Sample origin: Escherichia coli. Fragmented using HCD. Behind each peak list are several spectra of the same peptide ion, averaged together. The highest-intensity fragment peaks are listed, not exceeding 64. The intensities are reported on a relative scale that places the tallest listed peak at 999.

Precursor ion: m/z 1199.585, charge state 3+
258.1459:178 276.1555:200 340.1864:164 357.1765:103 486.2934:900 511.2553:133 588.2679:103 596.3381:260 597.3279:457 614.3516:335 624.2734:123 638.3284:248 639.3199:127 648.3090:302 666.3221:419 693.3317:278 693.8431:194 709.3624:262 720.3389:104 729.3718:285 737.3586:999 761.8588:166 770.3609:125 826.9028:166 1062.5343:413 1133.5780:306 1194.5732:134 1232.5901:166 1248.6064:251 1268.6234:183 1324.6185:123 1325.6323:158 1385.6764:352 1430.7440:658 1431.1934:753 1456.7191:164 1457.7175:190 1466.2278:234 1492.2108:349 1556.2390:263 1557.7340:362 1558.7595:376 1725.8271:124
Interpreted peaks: 258.1459 [y2-H2O]; 276.1555 [y2]; 340.1864 [internal PLE]; 357.1765 [b3]; 486.2934 [y4]; 511.2553 [b5-H2O]; 588.2679 [internal PLDFD]; 596.3381 [y5-H2O]; 597.3279 [y5-NH3]; 614.3516 [y5]; 638.3284 [a6]; 648.3090 [b6-H2O]; 666.3221 [b6]; 693.3317 [y12 2+]; 693.8431 [y12 2+ iso1]; 709.3624 [a7]; 720.3389 [b7-NH3]; 729.3718 [y6]; 737.3586 [b7]; 761.8588 [b14-H2O 2+]; 770.3609 [y14-H2O 2+]; 826.9028 [y15-H2O 2+]; 1062.5343 [b10]; 1133.5780 [y10]; 1194.5732 [y22 2+]; 1232.5901 [b23 2+]; 1248.6064 [y11]; 1324.6185 [b12]; 1325.6323 [y24 2+]; 1385.6764 [y12]; 1456.7191 [y13]; 1457.7175 [y27-NH3 2+]; 1466.2278 [y27 2+]; 1492.2108 [b28 2+]; 1556.2390 [b29 2+]; 1557.7340 [y14]; 1558.7595 [y14 iso1]; 1725.8271 [b32 2+]
Best hit: IENATHAPLDFDTN[+0.9840]IATTITAHDAGYIDQPLEK - very high
Mods: deamidation on N14
Formula: C158H242N40O56